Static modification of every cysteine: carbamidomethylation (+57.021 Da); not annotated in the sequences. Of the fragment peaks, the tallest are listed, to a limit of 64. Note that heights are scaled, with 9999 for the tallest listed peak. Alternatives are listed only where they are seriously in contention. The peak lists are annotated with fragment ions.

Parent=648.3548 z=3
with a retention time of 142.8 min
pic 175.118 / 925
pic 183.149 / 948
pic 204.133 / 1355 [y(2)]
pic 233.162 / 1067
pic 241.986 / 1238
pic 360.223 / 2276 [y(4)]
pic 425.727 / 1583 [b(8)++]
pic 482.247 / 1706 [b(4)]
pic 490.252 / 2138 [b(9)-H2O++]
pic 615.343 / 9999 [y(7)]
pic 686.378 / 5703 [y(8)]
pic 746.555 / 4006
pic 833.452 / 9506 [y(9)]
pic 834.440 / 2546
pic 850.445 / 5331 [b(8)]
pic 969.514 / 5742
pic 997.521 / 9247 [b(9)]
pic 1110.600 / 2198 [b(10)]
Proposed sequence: NPNRPIASFIFAGPTGVGK
Reliability: 0.90
Modified residues: none | Calculated monoisotopic mass: 1942.0425 Da | Error: +0.0 ppm | Matched intensity: 76% | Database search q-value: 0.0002 | Neutral mass: 1942.043 Da | Residues whose order the peaks leave open: N1-R4, P5-S8, G13-T15, G16-V17, G18-K19

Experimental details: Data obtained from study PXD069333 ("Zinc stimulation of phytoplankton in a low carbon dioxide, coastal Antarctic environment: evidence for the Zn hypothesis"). The sample: organism: marine phytoplankton community (marine metagenome); material: seawater particulate biomass on GFF filter; setting: coastal Antarctic surface ocean, shipboard incubation. Cleavage enzyme: trypsin. For these measurements the instrument was Orbitrap Fusion.